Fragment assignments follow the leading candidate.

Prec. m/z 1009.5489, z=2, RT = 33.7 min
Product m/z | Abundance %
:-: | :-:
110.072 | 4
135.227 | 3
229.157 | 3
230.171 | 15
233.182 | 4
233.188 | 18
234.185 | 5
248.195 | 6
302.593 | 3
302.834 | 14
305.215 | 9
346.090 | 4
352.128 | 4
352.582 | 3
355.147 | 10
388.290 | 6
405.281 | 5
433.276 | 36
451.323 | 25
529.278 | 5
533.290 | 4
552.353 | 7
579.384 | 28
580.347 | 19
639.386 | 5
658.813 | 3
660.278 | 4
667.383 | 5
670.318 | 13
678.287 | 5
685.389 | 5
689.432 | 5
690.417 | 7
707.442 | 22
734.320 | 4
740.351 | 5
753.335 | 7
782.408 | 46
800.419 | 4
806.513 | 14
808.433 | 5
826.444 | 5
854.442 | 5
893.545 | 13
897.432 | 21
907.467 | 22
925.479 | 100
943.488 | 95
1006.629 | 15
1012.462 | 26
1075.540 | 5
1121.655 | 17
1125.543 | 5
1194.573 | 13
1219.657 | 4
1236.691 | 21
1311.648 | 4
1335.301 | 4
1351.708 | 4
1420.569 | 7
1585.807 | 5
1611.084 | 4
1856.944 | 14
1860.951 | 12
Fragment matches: y1 +K[TMTpro] (451.323), y2 +Q (579.384), y3 +Q (707.442), y4 +V (806.513), y5 +S (893.545), y6 +L (1006.629), y7 +D (1121.655), y8 +D (1236.691), y9 +D (1351.708), y11 +FS (1585.807), b1 +[TMTpro]-Q (433.276), b2 +F (580.347), b3 +S (667.383), b4 +D (782.408), b5 +D (897.432), b6 +D (1012.462), b7 +L (1125.543), b9 +SV (1311.648), y3-H2O (689.432), y3-NH3 (690.417), y8-NH3 (1219.657), b8-H2O (1194.573), a1 (405.281), a2 (552.353), a3 (639.386), internal-DDD (346.090), cleaved tag (305.215)
First choice: [TMTpro]-QFSDDDLSVQQK[TMTpro] (99%)
Theoretical neutral mass: 2017.0613 Da | Share of listed intensity explained: 47% | Bonds covered: 11 of 11

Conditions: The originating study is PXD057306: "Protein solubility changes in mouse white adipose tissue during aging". The material is from Mus musculus. Conditions of this sample: run type: fraction series; material: white adipose tissue; fraction: basic pH reverse phase fraction 19. The digestion used trypsin. Instrument: Q Exactive HF (fragmentation by HCD).